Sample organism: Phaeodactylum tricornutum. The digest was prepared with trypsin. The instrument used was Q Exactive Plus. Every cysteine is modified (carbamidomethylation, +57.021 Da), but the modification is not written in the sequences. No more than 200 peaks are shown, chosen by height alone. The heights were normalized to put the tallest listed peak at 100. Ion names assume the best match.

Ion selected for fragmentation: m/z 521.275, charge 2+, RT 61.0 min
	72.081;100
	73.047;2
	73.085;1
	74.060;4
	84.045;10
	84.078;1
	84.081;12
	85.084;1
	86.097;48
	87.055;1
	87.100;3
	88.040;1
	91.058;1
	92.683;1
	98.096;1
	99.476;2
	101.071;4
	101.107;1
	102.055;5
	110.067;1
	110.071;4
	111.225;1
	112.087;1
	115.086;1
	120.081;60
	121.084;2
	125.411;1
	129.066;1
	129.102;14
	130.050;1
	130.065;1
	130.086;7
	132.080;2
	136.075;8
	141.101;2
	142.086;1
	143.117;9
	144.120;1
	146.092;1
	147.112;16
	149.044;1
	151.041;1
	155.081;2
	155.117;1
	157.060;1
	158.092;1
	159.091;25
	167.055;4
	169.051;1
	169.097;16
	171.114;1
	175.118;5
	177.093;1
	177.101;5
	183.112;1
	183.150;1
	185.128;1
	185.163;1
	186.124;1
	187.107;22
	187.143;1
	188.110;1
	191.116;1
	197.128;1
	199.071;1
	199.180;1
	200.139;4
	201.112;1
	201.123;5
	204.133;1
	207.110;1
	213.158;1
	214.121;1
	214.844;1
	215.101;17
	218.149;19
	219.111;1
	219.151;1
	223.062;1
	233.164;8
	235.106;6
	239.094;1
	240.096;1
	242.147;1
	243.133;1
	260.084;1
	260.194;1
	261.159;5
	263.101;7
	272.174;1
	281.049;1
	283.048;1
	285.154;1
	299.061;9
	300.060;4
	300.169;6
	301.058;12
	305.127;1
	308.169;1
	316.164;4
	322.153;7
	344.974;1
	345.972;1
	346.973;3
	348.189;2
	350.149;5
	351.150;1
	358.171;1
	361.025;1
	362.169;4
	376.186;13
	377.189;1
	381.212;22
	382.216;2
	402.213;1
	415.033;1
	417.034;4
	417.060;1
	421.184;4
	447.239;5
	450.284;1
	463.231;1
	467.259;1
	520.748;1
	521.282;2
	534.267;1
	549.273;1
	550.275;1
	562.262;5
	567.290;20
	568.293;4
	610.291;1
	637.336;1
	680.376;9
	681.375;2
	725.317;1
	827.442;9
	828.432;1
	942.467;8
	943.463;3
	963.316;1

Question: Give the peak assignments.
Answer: [(147.112, "y1"), (218.149, "y2"), (381.212, "y3"), (567.290, "y4"), (680.376, "y5"), (827.442, "y6"), (942.467, "y7"), (215.101, "b2"), (362.169, "b3"), (129.102, "y1-H2O"), (130.086, "y1-NH3"), (200.139, "y2-H2O"), (201.123, "y2-NH3"), (187.107, "a2"), (207.110, "internal YA-CO"), (233.164, "internal FL-CO"), (235.106, "internal YA"), (261.159, "internal FL"), (263.101, "internal DF"), (272.174, "internal LW-CO"), (300.169, "internal LW"), (322.153, "internal WY-CO"), (350.149, "internal WY"), (376.186, "internal DFL"), (421.184, "internal WYA"), (447.239, "internal FLW"), (463.231, "internal LWY"), (534.267, "internal LWYA"), (562.262, "internal DFLW"), (72.081, "imm V"), (84.081, "imm K-NH3"), (86.097, "imm L/I"), (88.040, "imm D"), (101.107, "imm K"), (120.081, "imm F"), (136.075, "imm Y"), (159.091, "imm W"), (73.085, "imm V M+1"), (85.084, "imm K-NH3 M+1"), (87.100, "imm L/I M+1"), (121.084, "imm F M+1"), (188.110, "a2 M+1"), (219.151, "y2 M+1"), (351.150, "internal WY M+1"), (377.189, "internal DFL M+1"), (382.216, "y3 M+1"), (568.293, "y4 M+1"), (681.375, "y5 M+1"), (943.463, "y7 M+1")]

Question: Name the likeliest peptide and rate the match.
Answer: {"VDFLWYAK": 0.99}

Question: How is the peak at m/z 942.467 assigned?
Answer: Identity of m/z 942.467: y7 - the last 7 residues (DFLWYAK), charge 1+.

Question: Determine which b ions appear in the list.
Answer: b2 and b3.

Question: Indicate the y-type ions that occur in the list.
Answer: y1, y2, y3, y4, y5, y6 and y7.

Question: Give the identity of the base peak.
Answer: m/z 72.081 corresponds to imm V, i.e. the immonium ion of valine.